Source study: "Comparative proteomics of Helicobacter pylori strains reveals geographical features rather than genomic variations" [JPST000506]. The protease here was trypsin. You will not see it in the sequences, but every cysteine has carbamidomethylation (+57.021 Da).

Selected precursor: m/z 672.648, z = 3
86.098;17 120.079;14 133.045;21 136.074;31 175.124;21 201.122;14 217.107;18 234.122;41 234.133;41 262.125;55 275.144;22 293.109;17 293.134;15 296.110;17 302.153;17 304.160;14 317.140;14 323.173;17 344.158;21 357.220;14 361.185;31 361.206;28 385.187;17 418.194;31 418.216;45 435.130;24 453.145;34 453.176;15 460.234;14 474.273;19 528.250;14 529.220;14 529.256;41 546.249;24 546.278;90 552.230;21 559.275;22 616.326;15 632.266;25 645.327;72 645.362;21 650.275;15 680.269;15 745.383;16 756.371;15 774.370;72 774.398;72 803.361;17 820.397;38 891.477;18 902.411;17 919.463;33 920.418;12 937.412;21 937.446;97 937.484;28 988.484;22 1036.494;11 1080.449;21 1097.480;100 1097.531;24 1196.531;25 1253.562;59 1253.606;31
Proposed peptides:
* NFVSDSLGVCYEVQGGER (very high, 99%)
Modified residues: only the fixed ones | Elemental formula: C85H130N24O31S | Theoretical neutral mass: 2014.9055 Da | Share of listed intensity explained: 50% | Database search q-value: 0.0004 | Stretches of unproven order: N1-V3, S4-S6, V13-G16, E17-R18
Peaks accounted for: 304.160 y2 | 645.327 y6 | 323.173 y6++ | 774.370 y7 | 937.446 y8 | 1097.480 y9 | 1196.531 y10 | 1253.562 y11 | 361.185 b3 | 650.275 b6 | 820.397 b8 | 919.463 b9 | 528.250 y5-H2O | 756.371 y7-H2O | 920.418 y8-NH3 | 1080.449 y9-NH3 | 344.158 b3-NH3 | 632.266 b6-H2O | 803.361 b8-NH3 | 902.411 b9-NH3 | 234.122 a2 | 201.122 internal SL | 435.130 internal CYE-H2O | 453.145 internal CYE | 86.098 L/I immonium | 120.079 F immonium | 133.045 C(cam) immonium | 136.074 Y immonium